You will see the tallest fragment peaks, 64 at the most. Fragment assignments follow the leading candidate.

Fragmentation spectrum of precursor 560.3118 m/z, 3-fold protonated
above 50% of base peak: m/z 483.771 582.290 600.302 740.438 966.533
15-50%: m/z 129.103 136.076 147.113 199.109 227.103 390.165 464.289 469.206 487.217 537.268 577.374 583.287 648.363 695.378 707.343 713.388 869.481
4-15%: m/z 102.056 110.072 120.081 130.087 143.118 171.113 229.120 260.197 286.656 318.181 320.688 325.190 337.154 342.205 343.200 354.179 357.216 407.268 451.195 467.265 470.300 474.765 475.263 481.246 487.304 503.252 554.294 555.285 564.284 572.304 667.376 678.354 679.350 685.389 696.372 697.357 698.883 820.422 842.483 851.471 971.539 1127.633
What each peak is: 147.113 = y1 +K; 260.197 = y2 +L; 407.268 = y3 +F; 464.289 = y4 +G; 577.374 = y5 +L; 740.438 = y6 +Y; 869.481 = y7 +E; 966.533 = y8 +P; 483.771 = y8 2+; 487.217 = b4; 600.302 = b5 +L; 713.388 = b6 +L; 129.103 = y1-H2O; 130.087 = y1-NH3; 851.471 = y7-H2O; 474.765 = y8-H2O 2+; 354.179 = b3-H2O; 469.206 = b4-H2O; 582.290 = b5-H2O; 695.378 = b6-H2O; 102.056 = a1; 572.304 = a5; 685.389 = a6; 143.118 = LG-CO internal; 171.113 = LG internal; 199.109 = PE-CO internal; 227.103 = PE internal; 229.120 = DL internal; 318.181 = LGF internal; 342.205 = DLL internal; 357.216 = KDL internal; 390.165 = PEY internal; 470.300 = KDLL internal; 481.246 = YLGF internal; 503.252 = LPEY internal; 707.343 = PEYLGF internal; 120.081 = immonium F; 136.076 = immonium Y; 475.263 = y8-H2O 2+ M+1
Interpretation: ENKDLLPEYLGFLK
Certainty: secure
Mods: none; Molecular formula: C79H123N17O23; Share of listed intensity explained: 80%; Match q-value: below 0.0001; Species: Nitratidesulfovibrio vulgaris

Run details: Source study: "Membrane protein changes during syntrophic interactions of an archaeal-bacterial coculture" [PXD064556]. The study covers Nitratidesulfovibrio vulgaris str. Hildenborough and Methanococcus maripaludis S2. Experimental condition: material: whole cells; medium: CCMA medium, anaerobic, 37 °C; time: stationary phase. Digest: trypsin. MS instrument: Orbitrap Exploris 480 | fragmentation: HCD.